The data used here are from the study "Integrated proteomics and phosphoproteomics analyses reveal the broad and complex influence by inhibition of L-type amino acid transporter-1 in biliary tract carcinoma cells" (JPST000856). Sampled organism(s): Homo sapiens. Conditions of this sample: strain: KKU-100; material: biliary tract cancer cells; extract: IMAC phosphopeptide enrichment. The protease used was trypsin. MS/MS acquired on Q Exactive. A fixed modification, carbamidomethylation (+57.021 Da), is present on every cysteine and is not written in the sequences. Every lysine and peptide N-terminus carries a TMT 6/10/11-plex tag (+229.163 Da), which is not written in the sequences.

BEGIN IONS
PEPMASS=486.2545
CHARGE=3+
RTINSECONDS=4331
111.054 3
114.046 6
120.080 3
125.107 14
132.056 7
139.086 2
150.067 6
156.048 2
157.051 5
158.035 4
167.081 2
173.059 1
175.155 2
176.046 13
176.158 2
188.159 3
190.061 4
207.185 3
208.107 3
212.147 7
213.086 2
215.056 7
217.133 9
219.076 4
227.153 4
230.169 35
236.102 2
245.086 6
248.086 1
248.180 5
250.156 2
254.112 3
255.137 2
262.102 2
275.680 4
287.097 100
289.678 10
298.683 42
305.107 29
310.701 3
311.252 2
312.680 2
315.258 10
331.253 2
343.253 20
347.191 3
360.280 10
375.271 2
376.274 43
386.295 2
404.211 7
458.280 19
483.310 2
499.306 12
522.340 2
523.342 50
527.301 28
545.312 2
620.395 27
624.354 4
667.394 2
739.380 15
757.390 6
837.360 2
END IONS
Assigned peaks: y1 +K 376.274, y2 +F 523.342, y3 +P 620.395, y3 2+ 310.701, b1 +L 343.253, b2 +D 458.280, b5 +S(+79.97)PD 837.360, b3-H3PO4 527.301, b4-H3PO4 624.354, b5-H3PO4 739.380, a1 315.258, imm F 120.080, intact tag 230.169
Proposed peptide: LDS(+79.97)PDPFK [99%]
Mods: phosphorylation on S3 | Elemental formula: C58[13C]8H104N11[15N]2O21P | Precursor mass error: +0.0 ppm | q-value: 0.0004 | Protein match: Epidermal growth factor receptor substrate 15 (EPS15, P42566) | Residues the ladder does not order: S3-D5